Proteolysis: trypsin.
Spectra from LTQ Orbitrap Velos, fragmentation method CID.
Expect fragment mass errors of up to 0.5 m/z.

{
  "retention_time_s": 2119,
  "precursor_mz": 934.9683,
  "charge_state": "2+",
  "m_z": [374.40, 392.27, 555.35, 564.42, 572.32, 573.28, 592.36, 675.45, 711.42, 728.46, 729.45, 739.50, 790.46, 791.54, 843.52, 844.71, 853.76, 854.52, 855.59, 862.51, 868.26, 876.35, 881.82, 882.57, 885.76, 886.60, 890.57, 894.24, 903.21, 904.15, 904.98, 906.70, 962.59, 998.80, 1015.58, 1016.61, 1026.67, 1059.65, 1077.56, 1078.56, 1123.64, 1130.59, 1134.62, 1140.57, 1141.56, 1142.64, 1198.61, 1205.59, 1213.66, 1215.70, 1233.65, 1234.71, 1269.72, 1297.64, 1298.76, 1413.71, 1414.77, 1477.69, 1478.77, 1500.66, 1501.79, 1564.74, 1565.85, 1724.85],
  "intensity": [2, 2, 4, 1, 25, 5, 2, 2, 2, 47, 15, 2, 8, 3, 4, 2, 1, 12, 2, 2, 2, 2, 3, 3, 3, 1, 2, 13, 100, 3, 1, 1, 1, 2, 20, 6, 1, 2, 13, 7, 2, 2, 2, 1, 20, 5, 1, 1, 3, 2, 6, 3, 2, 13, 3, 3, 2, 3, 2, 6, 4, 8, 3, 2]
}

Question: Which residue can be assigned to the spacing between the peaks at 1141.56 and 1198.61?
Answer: The two peaks differ by 57.05; this matches glycine (G), residue mass 57.02.

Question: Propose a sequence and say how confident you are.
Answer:
* [iTRAQ8plex]-SSLM[Oxidation]DTADGVPVNSR - 99%

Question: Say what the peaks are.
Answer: 392.27: b1, 555.35: y5-NH3, 564.42: a3, 572.32: y5, 573.28: y5 isotope, 592.36: b3, 728.46: y7, 729.45: y7 isotope, 843.52: y8, 844.71: y8 isotope, 854.52: b5, 855.59: b5 isotope, 1015.58: y10, 1016.61: y10 isotope, 1123.64: b8-H2O, 1130.59: y11, 1141.56: b8, 1142.64: b8 isotope, 1198.61: b9, 1269.72: a10, 1297.64: b10, 1298.76: b10 isotope, 1477.69: y14, 1478.77: y14 isotope

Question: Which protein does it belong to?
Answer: Disco-interacting protein 2 homolog B (Dip2b, A0ABK0M0J6, Rattus norvegicus), residues 255 to 269.

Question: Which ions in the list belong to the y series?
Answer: y5, y7, y8, y10, y11 and y14.

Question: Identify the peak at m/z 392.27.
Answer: At m/z 392.27: b1, corresponding to the first residue (S), charge 1+.

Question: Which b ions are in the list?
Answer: b1, b3, b5, b8, b9 and b10.